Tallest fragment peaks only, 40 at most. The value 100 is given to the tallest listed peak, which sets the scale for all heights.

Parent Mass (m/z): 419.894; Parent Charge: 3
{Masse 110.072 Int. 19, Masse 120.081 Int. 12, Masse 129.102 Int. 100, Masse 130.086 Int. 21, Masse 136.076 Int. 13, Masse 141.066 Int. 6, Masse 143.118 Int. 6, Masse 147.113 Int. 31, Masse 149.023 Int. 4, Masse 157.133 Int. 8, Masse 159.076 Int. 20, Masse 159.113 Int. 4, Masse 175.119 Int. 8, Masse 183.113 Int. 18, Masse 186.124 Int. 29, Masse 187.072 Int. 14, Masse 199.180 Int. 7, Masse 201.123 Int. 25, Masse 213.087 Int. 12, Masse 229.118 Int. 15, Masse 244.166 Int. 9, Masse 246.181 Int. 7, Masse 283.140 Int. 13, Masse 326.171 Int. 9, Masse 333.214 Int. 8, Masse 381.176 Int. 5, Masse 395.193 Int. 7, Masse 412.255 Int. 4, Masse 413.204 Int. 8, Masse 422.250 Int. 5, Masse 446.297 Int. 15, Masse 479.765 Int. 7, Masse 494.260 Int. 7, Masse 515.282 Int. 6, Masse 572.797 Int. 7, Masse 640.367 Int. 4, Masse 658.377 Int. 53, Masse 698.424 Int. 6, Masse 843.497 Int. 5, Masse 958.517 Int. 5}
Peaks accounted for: 129.102 y1-18 | 130.086 y1-17 | 147.113 y1 | 201.123 a2 | 229.118 b2 | 246.181 y2 | 326.171 internal-PDL | 333.214 y3 | 413.204 internal-PDLS | 422.250 y8^2 | 446.297 y4 | 479.765 y9^2 | 515.282 y10^2 | 572.797 y11^2 | 640.367 y6-18 | 658.377 y6 | 843.497 y8 | 958.517 y9
Putative peptide: LDADGKPDLSVK
Conf.: confident, 99%
Modified residues: none
Share of listed intensity explained: 59%
Bond coverage: 9 of 11
Precursor neutral mass: 1256.660 Da
Residues whose order the peaks leave open: G5-K6, P7-D8

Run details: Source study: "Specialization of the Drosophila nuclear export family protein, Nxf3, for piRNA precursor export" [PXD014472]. The sample was prepared from Drosophila melanogaster. Conditions of this sample: strain: w1118; material: ovary; genotype: wild type (control); time: 3-5 days old; treatment: Nxf3 immunoprecipitation; extract: anti-Nxf3 immunoprecipitate, on-bead trypsin digest. The proteins underwent trypsin digestion. Fragmentation: HCD; instrument: Q Exactive HF.